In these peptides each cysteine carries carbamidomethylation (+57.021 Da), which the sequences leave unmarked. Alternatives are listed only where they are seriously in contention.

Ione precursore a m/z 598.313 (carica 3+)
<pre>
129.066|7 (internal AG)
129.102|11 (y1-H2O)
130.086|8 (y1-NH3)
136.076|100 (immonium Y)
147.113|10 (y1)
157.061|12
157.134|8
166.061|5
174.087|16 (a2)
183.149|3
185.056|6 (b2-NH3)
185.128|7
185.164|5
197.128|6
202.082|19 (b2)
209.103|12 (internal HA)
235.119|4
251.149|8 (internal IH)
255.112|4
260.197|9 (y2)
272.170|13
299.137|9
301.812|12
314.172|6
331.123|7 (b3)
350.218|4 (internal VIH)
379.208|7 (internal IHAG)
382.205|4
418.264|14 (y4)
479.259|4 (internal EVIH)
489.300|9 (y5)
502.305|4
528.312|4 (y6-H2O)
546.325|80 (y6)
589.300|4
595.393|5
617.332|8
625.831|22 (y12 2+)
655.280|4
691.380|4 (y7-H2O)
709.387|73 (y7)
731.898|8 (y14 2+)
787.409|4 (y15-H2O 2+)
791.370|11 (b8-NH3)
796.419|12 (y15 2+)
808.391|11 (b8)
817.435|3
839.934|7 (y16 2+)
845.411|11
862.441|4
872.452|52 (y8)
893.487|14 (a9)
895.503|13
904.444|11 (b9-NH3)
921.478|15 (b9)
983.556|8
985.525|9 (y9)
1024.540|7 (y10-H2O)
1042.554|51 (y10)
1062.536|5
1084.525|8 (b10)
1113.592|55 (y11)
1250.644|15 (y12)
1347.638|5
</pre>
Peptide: NSEVIHAGIYYGAGTLK - 0.99
Modifications: none; Elemental formula: C81H125N21O25; Intensity explained: 81%; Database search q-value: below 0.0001; Organism: Sordaria macrospora

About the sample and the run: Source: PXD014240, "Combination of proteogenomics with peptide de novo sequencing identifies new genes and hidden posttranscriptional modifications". Sample organism: Sordaria macrospora. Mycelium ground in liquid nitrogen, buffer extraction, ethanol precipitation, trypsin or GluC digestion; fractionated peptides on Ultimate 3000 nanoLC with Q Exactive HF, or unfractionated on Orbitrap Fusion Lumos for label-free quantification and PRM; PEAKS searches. The sample: strain: R19027 (wild type); genotype: wild type; genome: PRJNA391581; material: mycelium; time: 7 days; medium: BMM liquid medium; method: trypsin digestion, pH 8. Cleaved with trypsin.